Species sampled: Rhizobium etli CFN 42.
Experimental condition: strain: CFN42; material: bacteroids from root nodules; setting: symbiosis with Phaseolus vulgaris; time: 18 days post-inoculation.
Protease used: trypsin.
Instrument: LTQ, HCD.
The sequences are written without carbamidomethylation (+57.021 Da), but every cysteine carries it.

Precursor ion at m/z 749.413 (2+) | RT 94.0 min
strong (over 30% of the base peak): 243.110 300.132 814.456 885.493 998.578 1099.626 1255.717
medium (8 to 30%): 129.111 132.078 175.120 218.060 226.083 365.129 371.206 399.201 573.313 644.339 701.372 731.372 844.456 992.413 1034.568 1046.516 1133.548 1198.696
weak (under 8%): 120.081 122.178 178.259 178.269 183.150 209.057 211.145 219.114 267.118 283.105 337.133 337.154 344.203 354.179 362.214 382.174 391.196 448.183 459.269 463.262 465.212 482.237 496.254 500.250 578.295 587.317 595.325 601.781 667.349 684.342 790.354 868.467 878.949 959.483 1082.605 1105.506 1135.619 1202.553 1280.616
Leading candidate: NQGVTIAIQNGGGLR
How sure: 99%
Other contenders: none in contention
Mods: none
Elemental formula: C62H108N22O21
Calculated monoisotopic mass: 1496.8059 Da
Share of listed intensity explained: 66%
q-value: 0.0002
Protein match: Probable 5`-nucleotidase protein (RHE_CH03555, Q2K4C5)
Protein positions: 372-386
Organism: Rhizobium etli
Neutral mass: 1496.811 Da
Residues the ladder does not order: N1-Q2, G11-L14
Labelled peaks:
175.120 y1 +R
459.269 y5
573.313 y6 +N
701.372 y7 +Q
814.456 y8 +I
885.493 y9 +A
998.578 y10 +I
1099.626 y11 +T
1198.696 y12 +V
1255.717 y13 +G
243.110 b2 +NQ
300.132 b3 +G
399.201 b4 +V
500.250 b5 +T
684.342 y7-NH3
868.467 y9-NH3
1082.605 y11-NH3
226.083 b2-NH3
283.105 b3-NH3
382.174 b4-NH3
482.237 b5-H2O
595.325 b6-H2O
667.349 b7-NH3
371.206 a4